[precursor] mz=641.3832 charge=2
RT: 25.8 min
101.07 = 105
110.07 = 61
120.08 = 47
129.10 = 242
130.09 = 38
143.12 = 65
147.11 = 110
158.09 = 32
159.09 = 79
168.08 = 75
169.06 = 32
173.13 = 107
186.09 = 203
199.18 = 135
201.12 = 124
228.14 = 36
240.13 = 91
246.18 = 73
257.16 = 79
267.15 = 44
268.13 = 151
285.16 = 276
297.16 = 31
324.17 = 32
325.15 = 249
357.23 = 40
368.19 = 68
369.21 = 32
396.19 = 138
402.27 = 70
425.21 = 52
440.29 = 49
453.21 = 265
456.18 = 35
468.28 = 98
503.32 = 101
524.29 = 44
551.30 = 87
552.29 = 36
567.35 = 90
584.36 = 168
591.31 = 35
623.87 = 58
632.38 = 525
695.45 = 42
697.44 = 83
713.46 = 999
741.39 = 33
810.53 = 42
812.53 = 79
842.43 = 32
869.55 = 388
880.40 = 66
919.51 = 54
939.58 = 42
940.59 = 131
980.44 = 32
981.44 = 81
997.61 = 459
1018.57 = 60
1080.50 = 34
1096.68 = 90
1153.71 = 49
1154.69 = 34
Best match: QGVGAGVPLTGVVK [confident, 99%]
Theoretical neutral mass: 1280.7452 Da
Error: +5.2 ppm
Intensity explained: 75%
Source protein: Glycine--tRNA ligase beta subunit (glyS, A0A4P6HJZ1)
Precursor neutral mass: 1280.752 Da
What each peak is:
- 147.11: y_1
- 246.18: y_2
- 402.27: y_4
- 503.32: y_5
- 713.46: y_7
- 357.23: y_7²⁺
- 812.53: y_8
- 869.55: y_9
- 940.59: y_10
- 997.61: y_11
- 1096.68: y_12
- 186.09: b_2
- 285.16: b_3
- 129.10: y_1-H2O
- 130.09: y_1-NH3
- 695.45: y_7-H2O
- 168.08: b_2-H2O
- 169.06: b_2-NH3
- 267.15: b_3-H2O
- 268.13: b_3-NH3
- 324.17: b_4-H2O
- 325.15: b_4-NH3
- 396.19: b_5-NH3
- 453.21: b_6-NH3
- 551.30: b_7-H2O
- 552.29: b_7-NH3
- 919.51: b_11-H2O
- 1018.57: b_12-H2O
- 101.07: a_1
- 158.09: a_2
- 257.16: a_3
- 632.38: precursor-H2O²⁺
- 228.14: int VGA
- 468.28: int PLTGV
- 567.35: int PLTGVV

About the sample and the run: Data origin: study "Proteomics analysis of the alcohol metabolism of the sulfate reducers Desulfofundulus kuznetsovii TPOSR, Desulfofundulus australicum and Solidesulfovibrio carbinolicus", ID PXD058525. Sample conditions: material: cells; genotype: wild type; treatment: electron donor: methanol; dose: 20 mM; medium: sulfate basal medium with cobalt and vitamin B12; time: mid-exponential phase. The digest was prepared with trypsin. Run on Orbitrap Exploris 480, fragmented with HCD.